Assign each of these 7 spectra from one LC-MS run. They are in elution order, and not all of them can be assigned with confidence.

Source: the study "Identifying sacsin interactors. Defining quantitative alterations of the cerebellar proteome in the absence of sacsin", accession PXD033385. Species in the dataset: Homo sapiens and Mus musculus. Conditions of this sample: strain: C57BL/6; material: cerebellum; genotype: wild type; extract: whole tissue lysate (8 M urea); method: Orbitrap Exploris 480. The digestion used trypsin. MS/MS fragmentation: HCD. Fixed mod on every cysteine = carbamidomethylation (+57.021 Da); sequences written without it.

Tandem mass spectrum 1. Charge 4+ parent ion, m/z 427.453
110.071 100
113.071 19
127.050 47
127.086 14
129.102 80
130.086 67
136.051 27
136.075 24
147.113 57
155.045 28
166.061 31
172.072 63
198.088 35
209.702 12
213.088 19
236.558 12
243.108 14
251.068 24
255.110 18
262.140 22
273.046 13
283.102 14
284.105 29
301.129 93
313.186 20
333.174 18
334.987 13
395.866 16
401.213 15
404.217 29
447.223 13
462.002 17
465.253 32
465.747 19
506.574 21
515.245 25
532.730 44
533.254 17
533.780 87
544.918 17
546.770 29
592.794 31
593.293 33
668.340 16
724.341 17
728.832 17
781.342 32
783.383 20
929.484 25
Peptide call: GNAGGM[Oxidation]HHHRINFDK 90%
Assigned peaks:
110.071 100 immonium H
113.071 19 ?
127.050 47 ?
127.086 14 ?
129.102 80 y1-18
130.086 67 y1-17
136.051 27 ?
136.075 24 ?
147.113 57 y1
155.045 28 b2-17
166.061 31 ?
172.072 63 b2
198.088 35 ?
209.702 12 ?
213.088 19 ?
236.558 12 ?
243.108 14 b3
251.068 24 ?
255.110 18 ?
262.140 22 y2
273.046 13 ?
283.102 14 b4-17
284.105 29 ?
301.129 93 ?
313.186 20 ?
333.174 18 ?
334.987 13 ?
395.866 16 ?
401.213 15 ?
404.217 29 ?
447.223 13 ?
462.002 17 ?
465.253 32 y7(2+)
465.747 19 ?
506.574 21 ?
515.245 25 ?
532.730 44 ?
533.254 17 ?
533.780 87 y8(2+)
544.918 17 ?
546.770 29 ?
592.794 31 ?
593.293 33 ?
668.340 16 ?
724.341 17 y12-17(2+)
728.832 17 ?
781.342 32 ?
783.383 20 ?
929.484 25 ?

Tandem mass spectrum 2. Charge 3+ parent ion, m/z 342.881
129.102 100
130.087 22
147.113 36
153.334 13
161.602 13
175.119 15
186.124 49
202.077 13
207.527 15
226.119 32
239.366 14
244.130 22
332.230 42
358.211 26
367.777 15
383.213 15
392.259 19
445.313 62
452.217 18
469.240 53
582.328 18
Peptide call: KDPQLLGKK 99%
Assigned peaks:
129.102 100 y1-18
130.087 22 y1-17
147.113 36 y1
153.334 13 ?
161.602 13 ?
175.119 15 ?
186.124 49 internal GK
202.077 13 ?
207.527 15 ?
226.119 32 b2-18
239.366 14 ?
244.130 22 b2
332.230 42 y3
358.211 26 ?
367.777 15 ?
383.213 15 ?
392.259 19 y7(2+)
445.313 62 y4
452.217 18 b4-17
469.240 53 b4
582.328 18 b5

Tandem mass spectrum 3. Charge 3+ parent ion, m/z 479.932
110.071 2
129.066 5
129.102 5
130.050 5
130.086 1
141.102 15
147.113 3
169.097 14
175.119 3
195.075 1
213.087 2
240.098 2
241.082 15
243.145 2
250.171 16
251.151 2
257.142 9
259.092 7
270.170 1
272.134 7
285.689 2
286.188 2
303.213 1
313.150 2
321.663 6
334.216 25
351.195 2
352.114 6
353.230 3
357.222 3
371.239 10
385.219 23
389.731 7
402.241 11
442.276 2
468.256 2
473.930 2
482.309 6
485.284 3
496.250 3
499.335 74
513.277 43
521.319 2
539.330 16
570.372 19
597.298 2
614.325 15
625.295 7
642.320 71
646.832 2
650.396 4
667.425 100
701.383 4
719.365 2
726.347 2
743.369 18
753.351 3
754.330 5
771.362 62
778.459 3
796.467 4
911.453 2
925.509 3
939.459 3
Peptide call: RDLQEEPAPVRK 99%
Assigned peaks:
110.071 2 ?
129.066 5 ?
129.102 5 y1-18
130.050 5 ?
130.086 1 y1-17
141.102 15 internal PA-28
147.113 3 y1
169.097 14 internal PA
175.119 3 ?
195.075 1 ?
213.087 2 ?
240.098 2 ?
241.082 15 internal EE-18
243.145 2 ?
250.171 16 y4(2+)
251.151 2 ?
257.142 9 b4(2+)
259.092 7 internal EE
270.170 1 ?
272.134 7 b2
285.689 2 y5(2+)
286.188 2 y2-17
303.213 1 y2
313.150 2 b5-17(2+)
321.663 6 b5(2+)
334.216 25 y6(2+)
351.195 2 ?
352.114 6 ?
353.230 3 internal PVR
357.222 3 a3
371.239 10 ?
385.219 23 b3
389.731 7 y7-18(2+)
402.241 11 ?
442.276 2 ?
468.256 2 ?
473.930 2 precursor-18(3+)
482.309 6 y4-17
485.284 3 a4
496.250 3 b4-17
499.335 74 y4
513.277 43 b4
521.319 2 internal PAPVR
539.330 16 ?
570.372 19 y5
597.298 2 ?
614.325 15 a5
625.295 7 b5-17
642.320 71 b5
646.832 2 ?
650.396 4 y6-17
667.425 100 y6
701.383 4 ?
719.365 2 ?
726.347 2 ?
743.369 18 a6
753.351 3 b6-18
754.330 5 b6-17
771.362 62 b6
778.459 3 y7-18
796.467 4 y7
911.453 2 a8
925.509 3 y8
939.459 3 b8

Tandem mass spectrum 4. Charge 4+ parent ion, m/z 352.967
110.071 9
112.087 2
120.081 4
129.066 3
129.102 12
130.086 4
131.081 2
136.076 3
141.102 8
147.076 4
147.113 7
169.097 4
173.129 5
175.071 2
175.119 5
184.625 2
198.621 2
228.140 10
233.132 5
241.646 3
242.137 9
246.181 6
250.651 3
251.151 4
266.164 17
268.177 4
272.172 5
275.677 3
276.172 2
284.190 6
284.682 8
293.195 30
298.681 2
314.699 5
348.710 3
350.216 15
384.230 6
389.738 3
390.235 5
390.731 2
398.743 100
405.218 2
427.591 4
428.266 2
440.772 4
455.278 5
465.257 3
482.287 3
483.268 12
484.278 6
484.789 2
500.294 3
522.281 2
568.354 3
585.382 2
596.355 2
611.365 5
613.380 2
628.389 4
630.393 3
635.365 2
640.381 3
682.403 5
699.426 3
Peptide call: KRQSLPASIRPR 99%
Assigned peaks:
110.071 9 ?
112.087 2 immonium R-17
120.081 4 ?
129.066 3 ?
129.102 12 ?
130.086 4 ?
131.081 2 ?
136.076 3 ?
141.102 8 internal PA-28
147.076 4 ?
147.113 7 ?
169.097 4 internal PA
173.129 5 ?
175.071 2 ?
175.119 5 y1
184.625 2 ?
198.621 2 b3-17(2+)
228.140 10 ?
233.132 5 ?
241.646 3 b4-18(2+)
242.137 9 b4-17(2+)
246.181 6 ?
250.651 3 b4(2+)
251.151 4 ?
266.164 17 y7(3+)
268.177 4 b2-17
272.172 5 y2
275.677 3 ?
276.172 2 ?
284.190 6 ?
284.682 8 ?
293.195 30 ?
298.681 2 b5-17(2+)
314.699 5 y5(2+)
348.710 3 precursor-17(4+)
350.216 15 y6(2+)
384.230 6 ?
389.738 3 y7-18(2+)
390.235 5 ?
390.731 2 ?
398.743 100 y7(2+)
405.218 2 ?
427.591 4 y11(3+)
428.266 2 ?
440.772 4 ?
455.278 5 ?
465.257 3 ?
482.287 3 b4-18
483.268 12 b4-17
484.278 6 ?
484.789 2 ?
500.294 3 b4
522.281 2 ?
568.354 3 ?
585.382 2 a5
596.355 2 b5-17
611.365 5 y5-17
613.380 2 b5
628.389 4 y5
630.393 3 ?
635.365 2 ?
640.381 3 ?
682.403 5 y6-17
699.426 3 y6

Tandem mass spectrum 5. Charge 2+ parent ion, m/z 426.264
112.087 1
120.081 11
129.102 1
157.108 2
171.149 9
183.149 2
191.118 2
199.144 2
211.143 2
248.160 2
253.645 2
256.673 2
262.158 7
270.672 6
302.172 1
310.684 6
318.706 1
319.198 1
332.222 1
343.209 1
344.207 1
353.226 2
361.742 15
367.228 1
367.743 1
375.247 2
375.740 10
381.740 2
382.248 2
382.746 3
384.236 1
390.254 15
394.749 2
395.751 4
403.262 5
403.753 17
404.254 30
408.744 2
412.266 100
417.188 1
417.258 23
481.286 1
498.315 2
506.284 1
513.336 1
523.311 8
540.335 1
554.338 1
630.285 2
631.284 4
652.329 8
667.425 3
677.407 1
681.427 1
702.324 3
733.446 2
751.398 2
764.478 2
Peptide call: GRVVPAPR 55%; else other 45%
Assigned peaks:
112.087 1 immonium R-17
120.081 11 ?
129.102 1 ?
157.108 2 y1-18
171.149 9 ?
183.149 2 ?
191.118 2 ?
199.144 2 ?
211.143 2 ?
248.160 2 ?
253.645 2 ?
256.673 2 ?
262.158 7 ?
270.672 6 ?
302.172 1 ?
310.684 6 ?
318.706 1 ?
319.198 1 ?
332.222 1 ?
343.209 1 y3
344.207 1 ?
353.226 2 ?
361.742 15 ?
367.228 1 ?
367.743 1 ?
375.247 2 ?
375.740 10 ?
381.740 2 ?
382.248 2 ?
382.746 3 ?
384.236 1 ?
390.254 15 ?
394.749 2 ?
395.751 4 ?
403.262 5 ?
403.753 17 ?
404.254 30 ?
408.744 2 ?
412.266 100 b4
417.188 1 ?
417.258 23 precursor-18(2+)
481.286 1 ?
498.315 2 ?
506.284 1 ?
513.336 1 ?
523.311 8 ?
540.335 1 ?
554.338 1 ?
630.285 2 ?
631.284 4 ?
652.329 8 ?
667.425 3 ?
677.407 1 b7
681.427 1 ?
702.324 3 ?
733.446 2 ?
751.398 2 ?
764.478 2 ?

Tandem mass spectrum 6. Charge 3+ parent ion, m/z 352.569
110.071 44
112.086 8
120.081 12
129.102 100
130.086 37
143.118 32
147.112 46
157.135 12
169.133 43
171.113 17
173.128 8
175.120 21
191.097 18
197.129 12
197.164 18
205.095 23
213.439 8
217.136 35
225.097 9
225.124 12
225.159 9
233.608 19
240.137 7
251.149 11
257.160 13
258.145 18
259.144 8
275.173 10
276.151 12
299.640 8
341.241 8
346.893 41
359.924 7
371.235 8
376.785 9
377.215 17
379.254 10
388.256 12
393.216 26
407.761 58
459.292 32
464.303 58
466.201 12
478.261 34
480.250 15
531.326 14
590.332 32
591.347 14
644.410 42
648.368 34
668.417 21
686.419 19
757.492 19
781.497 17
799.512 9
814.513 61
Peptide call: KLGLIRVEK 99%
Assigned peaks:
110.071 44 ?
112.086 8 immonium R-17
120.081 12 ?
129.102 100 y1-18
130.086 37 y1-17
143.118 32 ?
147.112 46 y1
157.135 12 ?
169.133 43 ?
171.113 17 ?
173.128 8 ?
175.120 21 ?
191.097 18 ?
197.129 12 ?
197.164 18 ?
205.095 23 ?
213.439 8 ?
217.136 35 ?
225.097 9 ?
225.124 12 ?
225.159 9 b2-17
233.608 19 ?
240.137 7 ?
251.149 11 ?
257.160 13 y4-18(2+)
258.145 18 y2-18
259.144 8 ?
275.173 10 ?
276.151 12 y2
299.640 8 ?
341.241 8 b6(2+)
346.893 41 precursor-17(3+)
359.924 7 ?
371.235 8 ?
376.785 9 ?
377.215 17 ?
379.254 10 y6(2+)
388.256 12 ?
393.216 26 ?
407.761 58 y7(2+)
459.292 32 ?
464.303 58 y8(2+)
466.201 12 ?
478.261 34 ?
480.250 15 ?
531.326 14 y4
590.332 32 ?
591.347 14 ?
644.410 42 y5
648.368 34 ?
668.417 21 ?
686.419 19 ?
757.492 19 y6
781.497 17 ?
799.512 9 ?
814.513 61 y7

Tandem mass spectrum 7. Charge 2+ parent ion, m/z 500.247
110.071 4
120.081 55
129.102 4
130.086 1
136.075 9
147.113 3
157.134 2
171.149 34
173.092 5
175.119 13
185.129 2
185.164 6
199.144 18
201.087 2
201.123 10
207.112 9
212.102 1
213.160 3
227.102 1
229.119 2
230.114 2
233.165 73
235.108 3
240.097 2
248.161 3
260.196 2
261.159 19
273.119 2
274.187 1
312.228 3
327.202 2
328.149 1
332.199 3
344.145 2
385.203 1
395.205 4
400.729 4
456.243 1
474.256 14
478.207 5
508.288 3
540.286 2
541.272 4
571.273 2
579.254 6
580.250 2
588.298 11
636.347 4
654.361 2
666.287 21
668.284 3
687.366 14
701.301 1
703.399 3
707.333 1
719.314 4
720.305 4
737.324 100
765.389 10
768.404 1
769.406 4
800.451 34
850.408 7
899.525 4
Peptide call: AYEQLGYR 90%
Assigned peaks:
110.071 4 ?
120.081 55 ?
129.102 4 ?
130.086 1 ?
136.075 9 immonium Y
147.113 3 ?
157.134 2 ?
171.149 34 ?
173.092 5 ?
175.119 13 y1
185.129 2 ?
185.164 6 ?
199.144 18 ?
201.087 2 ?
201.123 10 ?
207.112 9 a2
212.102 1 ?
213.160 3 ?
227.102 1 ?
229.119 2 ?
230.114 2 ?
233.165 73 ?
235.108 3 b2
240.097 2 ?
248.161 3 ?
260.196 2 ?
261.159 19 ?
273.119 2 ?
274.187 1 ?
312.228 3 ?
327.202 2 ?
328.149 1 ?
332.199 3 ?
344.145 2 ?
385.203 1 ?
395.205 4 y3
400.729 4 ?
456.243 1 ?
474.256 14 ?
478.207 5 ?
508.288 3 y4
540.286 2 ?
541.272 4 ?
571.273 2 ?
579.254 6 ?
580.250 2 ?
588.298 11 ?
636.347 4 y5
654.361 2 ?
666.287 21 ?
668.284 3 ?
687.366 14 ?
701.301 1 ?
703.399 3 ?
707.333 1 ?
719.314 4 ?
720.305 4 ?
737.324 100 ?
765.389 10 y6
768.404 1 ?
769.406 4 ?
800.451 34 ?
850.408 7 ?
899.525 4 ?
Probable co-eluting peptide: VVIVNPETK (2+, m/z 499.80): y1 = 147.113, b2 = 199.144, y2 = 248.161, b3 = 312.228, y4 = 474.256, y5 = 588.298, y6 = 687.366, y7 = 800.451, y8 = 899.525